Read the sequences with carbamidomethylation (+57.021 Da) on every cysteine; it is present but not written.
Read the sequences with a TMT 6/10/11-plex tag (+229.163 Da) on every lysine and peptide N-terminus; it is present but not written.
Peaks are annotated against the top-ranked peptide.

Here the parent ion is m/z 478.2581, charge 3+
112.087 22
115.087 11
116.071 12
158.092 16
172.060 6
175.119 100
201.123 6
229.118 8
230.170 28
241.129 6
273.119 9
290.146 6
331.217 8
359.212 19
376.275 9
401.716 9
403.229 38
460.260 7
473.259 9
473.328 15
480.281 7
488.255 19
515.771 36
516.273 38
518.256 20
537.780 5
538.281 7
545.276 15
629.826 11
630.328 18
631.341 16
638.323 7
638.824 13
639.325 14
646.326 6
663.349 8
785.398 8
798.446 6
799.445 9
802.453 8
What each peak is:
mz,ion
175.119,y1
403.229,y3
516.273,b7²⁺ isotope
515.771,b7²⁺
230.170,intact tag
112.087,imm R-NH3
518.256,y4
488.255,b2
359.212,b1
631.341,y5
158.092,y1-NH3
545.276,b3
629.826,b9²⁺
401.716,b5²⁺
273.119,y2-NH3
473.259,y8²⁺
785.398,b5-NH3
229.118,internal-LD
331.217,a1
538.281,y9²⁺ isotope
460.260,a2
646.326,b4
290.146,y2
201.123,internal-LD-CO
537.780,y9²⁺
Peptide candidates:
1) EEGTRLDLDR [99%]
Mods: only the fixed ones
Elemental formula: C56[13C]4H102N17[15N]O22
Error: +0.3 ppm
Share of listed intensity explained: 76%
Observed mass: 1431.752 Da
Order not shown by the fragments: none

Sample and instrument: Protease for the digest: trypsin.